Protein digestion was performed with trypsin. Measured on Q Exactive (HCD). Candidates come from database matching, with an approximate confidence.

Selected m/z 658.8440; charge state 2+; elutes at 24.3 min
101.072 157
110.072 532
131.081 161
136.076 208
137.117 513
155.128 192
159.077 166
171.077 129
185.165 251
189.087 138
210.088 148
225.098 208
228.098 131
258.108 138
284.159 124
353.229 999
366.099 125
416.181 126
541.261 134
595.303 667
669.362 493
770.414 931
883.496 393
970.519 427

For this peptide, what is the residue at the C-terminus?
Lysine [K].

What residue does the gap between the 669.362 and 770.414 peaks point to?
The match is threonine (T): gap 101.052, residue mass 101.048.

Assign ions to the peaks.
imm Q (101.072), a2 (131.081), y1-18 (137.117), y1 (155.128), b2 (159.077), internal-ST-18 (171.077), internal-ST (189.087), b3-18 (228.098), y3 (353.229), b5-18 (416.181), y6 (669.362), y7 (770.414), y8 (883.496), y9 (970.519)

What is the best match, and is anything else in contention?
ASSTSLTSTQPTK[Label:13C(6)15N(2)] (confident, 99%)